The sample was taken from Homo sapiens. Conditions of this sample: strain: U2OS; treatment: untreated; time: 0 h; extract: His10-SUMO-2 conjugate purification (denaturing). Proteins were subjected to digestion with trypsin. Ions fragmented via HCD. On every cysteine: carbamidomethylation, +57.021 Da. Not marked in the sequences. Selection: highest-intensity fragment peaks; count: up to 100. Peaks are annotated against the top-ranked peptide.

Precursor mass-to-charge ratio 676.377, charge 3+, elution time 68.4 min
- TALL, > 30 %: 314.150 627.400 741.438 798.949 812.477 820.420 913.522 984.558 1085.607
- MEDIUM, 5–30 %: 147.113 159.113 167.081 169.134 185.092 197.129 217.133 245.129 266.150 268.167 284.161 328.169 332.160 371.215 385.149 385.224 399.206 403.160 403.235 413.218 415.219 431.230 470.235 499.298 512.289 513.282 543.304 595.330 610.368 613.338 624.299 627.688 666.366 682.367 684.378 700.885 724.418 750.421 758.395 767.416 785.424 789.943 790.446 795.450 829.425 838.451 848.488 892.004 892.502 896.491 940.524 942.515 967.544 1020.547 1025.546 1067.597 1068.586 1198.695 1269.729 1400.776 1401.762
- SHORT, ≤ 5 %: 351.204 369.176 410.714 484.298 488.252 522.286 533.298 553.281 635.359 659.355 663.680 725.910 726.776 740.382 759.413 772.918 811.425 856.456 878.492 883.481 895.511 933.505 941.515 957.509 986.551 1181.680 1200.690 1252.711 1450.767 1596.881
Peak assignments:
y1: 147.11
int(PS-H2O): 167.08
int(VP-CO): 169.13
int(PS): 185.09
int(VP): 197.13
a2: 217.13
b2: 245.13
int(PSV-H2O): 266.15
int(PSV): 284.16
b3-H2O: 314.15
int(PVM): 328.17
b3: 332.16
int(PVMA): 399.21
a4: 403.24
b4-H2O: 413.22
b4: 431.23
int(PVMAL): 512.29
y10 2+: 543.30
y5-NH3: 610.37
int(PVMALT): 613.34
y5: 627.40
y12 2+: 635.36
y13 2+: 700.89
y6-NH3: 724.42
b7-H2O: 740.38
y6: 741.44
y14 2+: 750.42
b7: 758.40
y15-H2O 2+: 789.94
y15-NH3 2+: 790.45
y7-NH3: 795.45
y15 2+: 798.95
b8-H2O: 811.43
y7: 812.48
b8: 829.43
y16 2+: 848.49
y17-NH3 2+: 883.48
y17 2+: 892.00
y17 2+ M+1: 892.50
y8-H2O: 895.51
y8-NH3: 896.49
y8: 913.52
y18 2+: 940.52
b9: 942.52
y9-NH3: 967.54
y9: 984.56
b10-H2O: 1025.55
y10-H2O: 1067.60
y10-NH3: 1068.59
y10: 1085.61
y11-NH3: 1181.68
y11: 1198.70
y12-NH3: 1252.71
y12: 1269.73
y13: 1400.78
y15: 1596.88
Match: FPSVPVMALTATANPRVQK (prob. 0.99)
PTMs: none
Chemical formula: C91H151N25O25S
Matched intensity: 76%
From protein: RecQ-like DNA helicase BLM (BLM, P54132)
Species: Homo sapiens
Measured neutral mass: 2026.109 Da